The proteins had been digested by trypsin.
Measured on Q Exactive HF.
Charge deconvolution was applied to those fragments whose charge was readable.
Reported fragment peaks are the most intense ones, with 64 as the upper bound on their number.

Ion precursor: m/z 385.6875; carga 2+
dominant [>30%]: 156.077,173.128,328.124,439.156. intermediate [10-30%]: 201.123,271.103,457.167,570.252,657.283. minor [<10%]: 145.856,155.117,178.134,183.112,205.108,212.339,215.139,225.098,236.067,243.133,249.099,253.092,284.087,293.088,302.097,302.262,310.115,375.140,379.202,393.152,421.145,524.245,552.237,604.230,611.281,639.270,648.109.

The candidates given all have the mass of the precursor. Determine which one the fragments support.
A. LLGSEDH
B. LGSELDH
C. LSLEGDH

Selected: C, LSLEGDH. For the b and y ions, the match counts are 3 for A, 3 for B and 7 for C.

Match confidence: 99%
Labelled peaks:
y1: 156.077
a2: 173.128
y3: 328.124
y4-H2O: 439.156
y4: 457.167
y6: 657.283
y2: 271.103
y5: 570.252
b2: 201.123
y2-H2O: 253.092
y3-H2O: 310.115
internal LE-CO: 215.139
internal LE: 243.133
b2-H2O: 183.112
y6-H2O: 639.270
internal EGD-H2O: 284.087
internal EGD: 302.097
y5-H2O: 552.237